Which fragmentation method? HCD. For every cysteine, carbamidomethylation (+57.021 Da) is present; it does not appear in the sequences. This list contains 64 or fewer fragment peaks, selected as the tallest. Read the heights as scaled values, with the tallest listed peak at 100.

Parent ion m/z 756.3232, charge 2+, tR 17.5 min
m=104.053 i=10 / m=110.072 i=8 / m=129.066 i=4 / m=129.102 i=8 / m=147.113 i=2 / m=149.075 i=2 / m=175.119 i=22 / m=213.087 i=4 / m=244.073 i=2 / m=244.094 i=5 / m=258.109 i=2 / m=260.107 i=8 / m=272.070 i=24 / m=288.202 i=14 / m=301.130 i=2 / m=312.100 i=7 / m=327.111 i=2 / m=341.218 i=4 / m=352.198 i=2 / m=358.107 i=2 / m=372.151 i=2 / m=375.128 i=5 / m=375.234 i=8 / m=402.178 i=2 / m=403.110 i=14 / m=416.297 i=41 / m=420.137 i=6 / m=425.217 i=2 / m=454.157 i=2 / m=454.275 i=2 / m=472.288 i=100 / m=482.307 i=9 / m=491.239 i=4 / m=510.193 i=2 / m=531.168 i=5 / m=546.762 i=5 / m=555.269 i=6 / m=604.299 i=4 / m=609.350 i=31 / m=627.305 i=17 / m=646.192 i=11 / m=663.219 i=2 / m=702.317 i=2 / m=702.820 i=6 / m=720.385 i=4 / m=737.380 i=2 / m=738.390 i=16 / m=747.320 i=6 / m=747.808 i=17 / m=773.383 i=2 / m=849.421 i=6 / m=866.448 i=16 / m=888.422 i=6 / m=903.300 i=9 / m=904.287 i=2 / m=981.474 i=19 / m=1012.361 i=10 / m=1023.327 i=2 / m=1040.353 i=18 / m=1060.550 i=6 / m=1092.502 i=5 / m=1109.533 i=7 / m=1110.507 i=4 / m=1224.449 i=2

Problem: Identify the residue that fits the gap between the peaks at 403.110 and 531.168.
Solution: The observed gap, 128.058, agrees with the residue mass of glutamine (Q), 128.059.

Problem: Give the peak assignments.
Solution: y1 +R 175.119, y2 +I 288.202, y3 +S 375.234, y4 +P 472.288, y5 +H 609.350, y6 +E 738.390, y7 +Q 866.448, y8 +D 981.474, y8(2+) 491.239, y9 +Q 1109.533, y9(2+) 555.269, b2 +[-17.0265]-QC 272.070, b3 +M 403.110, b4 +Q 531.168, b5 +D 646.192, b7 +QE 903.300, b8 +H 1040.353, b10 +PS 1224.449, y4-H2O 454.275, y6-H2O 720.385, y7-NH3 849.421, y7-NH3(2+) 425.217, y9-NH3 1092.502, y9-NH3(2+) 546.762, b8-NH3 1023.327, a2 244.073, a8 1012.361, p-H2O(2+) 747.320, p-NH3(2+) 747.808, int. QD 244.094, int. QE 258.109, int. MQ 260.107, int. QDQ 372.151, int. CMQ 420.137, int. DQEH 510.193, imm. M 104.053, imm. H 110.072

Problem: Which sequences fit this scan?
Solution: [-17.0265]-QCMQDQEHPSIR [0.99]

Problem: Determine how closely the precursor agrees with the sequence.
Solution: That is an error of +1.7 ppm, since the calculated m/z is 756.3219.

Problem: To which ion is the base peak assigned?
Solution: m/z 472.288 corresponds to y4, i.e. the last 4 residues (PSIR), charge 1+.

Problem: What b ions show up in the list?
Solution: b2, b3, b4, b5, b7, b8 and b10.

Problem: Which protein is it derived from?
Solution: Importin-5 (IPO5, O00410), residues 179 to 190.